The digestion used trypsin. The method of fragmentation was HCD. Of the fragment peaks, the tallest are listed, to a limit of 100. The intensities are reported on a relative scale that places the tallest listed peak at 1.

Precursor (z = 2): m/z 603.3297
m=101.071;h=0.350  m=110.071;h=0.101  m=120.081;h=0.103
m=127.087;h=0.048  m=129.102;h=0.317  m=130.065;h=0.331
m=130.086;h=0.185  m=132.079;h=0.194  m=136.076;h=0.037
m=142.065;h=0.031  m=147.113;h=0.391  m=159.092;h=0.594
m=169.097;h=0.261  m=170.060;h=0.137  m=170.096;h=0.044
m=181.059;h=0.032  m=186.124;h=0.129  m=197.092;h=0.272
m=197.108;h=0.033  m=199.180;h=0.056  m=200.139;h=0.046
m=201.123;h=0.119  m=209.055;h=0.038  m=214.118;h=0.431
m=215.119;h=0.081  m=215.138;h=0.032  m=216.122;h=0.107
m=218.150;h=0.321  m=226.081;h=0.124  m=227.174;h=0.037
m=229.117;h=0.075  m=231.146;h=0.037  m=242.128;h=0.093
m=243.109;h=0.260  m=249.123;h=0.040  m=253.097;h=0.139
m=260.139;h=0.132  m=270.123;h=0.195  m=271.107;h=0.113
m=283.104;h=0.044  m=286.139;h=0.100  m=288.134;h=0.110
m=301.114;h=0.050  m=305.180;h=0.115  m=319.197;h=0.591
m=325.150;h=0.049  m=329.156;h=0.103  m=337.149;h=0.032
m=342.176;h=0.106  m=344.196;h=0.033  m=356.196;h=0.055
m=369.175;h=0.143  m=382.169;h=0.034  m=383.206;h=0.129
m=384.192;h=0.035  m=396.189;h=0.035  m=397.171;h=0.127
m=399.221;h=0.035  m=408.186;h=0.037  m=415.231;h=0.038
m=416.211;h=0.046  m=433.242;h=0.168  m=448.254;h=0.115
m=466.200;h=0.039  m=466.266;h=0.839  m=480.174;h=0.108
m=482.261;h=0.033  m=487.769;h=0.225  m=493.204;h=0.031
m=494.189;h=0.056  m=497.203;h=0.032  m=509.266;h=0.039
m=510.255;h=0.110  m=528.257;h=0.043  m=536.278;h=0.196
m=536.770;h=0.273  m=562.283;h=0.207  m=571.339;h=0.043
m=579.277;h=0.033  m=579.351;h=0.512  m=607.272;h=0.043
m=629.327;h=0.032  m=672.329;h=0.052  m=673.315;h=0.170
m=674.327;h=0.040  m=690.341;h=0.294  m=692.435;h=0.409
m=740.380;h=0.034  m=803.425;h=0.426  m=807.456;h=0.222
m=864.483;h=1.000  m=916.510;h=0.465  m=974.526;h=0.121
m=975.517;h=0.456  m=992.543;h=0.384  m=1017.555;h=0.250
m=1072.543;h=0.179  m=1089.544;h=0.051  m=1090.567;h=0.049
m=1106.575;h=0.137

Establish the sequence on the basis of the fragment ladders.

For precursor m/z 603.3297 and charge 2+: neutral mass 1204.645 Da.

The y series is read from the C-terminus and starts from water plus a proton (19.018):
y1 147.113: +128.095 = K
y2 218.150: +71.037 = A
y3 319.197: +101.047 = T
y4 466.266: +147.069 = F
y5 579.351: +113.085 = L/I
y6 692.435: +113.084 = L/I
y7 807.456: +115.021 = D
y8 864.483: +57.027 = G
y9 992.543: +128.060 = Q
y10 1106.575: +114.032 = N
Interval from the last y ion to the full peptide (MH+): 99.08 = V

The b ladder begins at 1.007 (a proton) and is read from the N-terminus:
b2 214.118: +213.111 = a gap that fits G + R, or N + V (order open)
b3 342.176: +128.058 = Q

It matches VNQGDLLFTAK, which is 1204.645 Da by calculation. These steps cannot tell L from I.

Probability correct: 0.99
Fragment annotation: immonium Q 101.07, immonium F 120.08, y1-H2O 129.10, y1-NH3 130.09, y1 147.11, a2 186.12, b2-NH3 197.09, internal LL-CO 199.18, y2-H2O 200.14, y2-NH3 201.12, b2 214.12, y2 218.15, internal LL 227.17, internal DL 229.12, internal NQ 243.11, internal FT 249.12, internal GDL 286.14, internal QGD 301.11, y3 319.20, b3-NH3 325.15, b3 342.18, b4-NH3 382.17, internal GDLL 399.22, internal LFTA 433.24, y4-H2O 448.25, y4 466.27, y9-H2O++ 487.77, b5-NH3 497.20, y5 579.35, y6 692.44, y7 807.46, y8 864.48, y9-H2O 974.53, y9-NH3 975.52, y9 992.54, y10 1106.58